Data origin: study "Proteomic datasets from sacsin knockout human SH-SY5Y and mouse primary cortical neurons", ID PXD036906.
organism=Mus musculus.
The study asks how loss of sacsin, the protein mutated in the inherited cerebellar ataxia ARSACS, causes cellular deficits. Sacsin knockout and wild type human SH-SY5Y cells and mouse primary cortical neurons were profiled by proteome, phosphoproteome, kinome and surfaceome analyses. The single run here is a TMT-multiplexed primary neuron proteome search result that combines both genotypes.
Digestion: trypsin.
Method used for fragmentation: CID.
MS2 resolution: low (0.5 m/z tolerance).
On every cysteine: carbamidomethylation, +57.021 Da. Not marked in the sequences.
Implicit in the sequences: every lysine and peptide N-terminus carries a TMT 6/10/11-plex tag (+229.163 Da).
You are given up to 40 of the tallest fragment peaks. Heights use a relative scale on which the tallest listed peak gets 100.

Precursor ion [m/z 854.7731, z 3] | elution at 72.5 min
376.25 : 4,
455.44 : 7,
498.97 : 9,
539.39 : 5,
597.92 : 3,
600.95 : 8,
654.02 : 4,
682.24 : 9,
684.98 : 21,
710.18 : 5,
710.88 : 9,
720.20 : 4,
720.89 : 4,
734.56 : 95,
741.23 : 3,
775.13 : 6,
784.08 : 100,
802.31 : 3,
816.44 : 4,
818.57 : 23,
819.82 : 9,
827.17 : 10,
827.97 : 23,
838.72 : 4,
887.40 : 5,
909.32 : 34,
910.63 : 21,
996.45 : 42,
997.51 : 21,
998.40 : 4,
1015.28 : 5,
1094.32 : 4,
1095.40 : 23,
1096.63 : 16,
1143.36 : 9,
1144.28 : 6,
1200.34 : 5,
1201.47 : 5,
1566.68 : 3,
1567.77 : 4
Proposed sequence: QEEEAAQQGPAVVSPASDYK (confidence 99%)
PTMs: only the fixed ones | Chemical formula: C105[13C]8H178N26[15N]2O39 | Monoisotopic mass: 2561.3015 Da | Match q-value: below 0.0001 | From protein: Sperm-associated antigen 7 (Spag7, Q7TNE3) | Neutral mass: 2561.297 Da | Order taken from the database: Q1-A5, P10-A11, P15-A16, S17-Y19
Peak identities: 376.25: y1+, 741.23: y4+, 909.32: y6+, 996.45: y7+, 1095.40: y8+, 597.92: y9++, 682.24: y11++, 710.88: y12++, 816.44: b5+, 887.40: b6+, 1015.28: b7+, 1143.36: b8+, 1200.34: b9+, 684.98: b11++, 734.56: b12++, 1566.68: b13+, 784.08: b13++, 827.17: b14++, 818.57: b14-H2O++, 997.51: y7+ 13C, 1144.28: b8+ 13C, 1567.77: b13+ 13C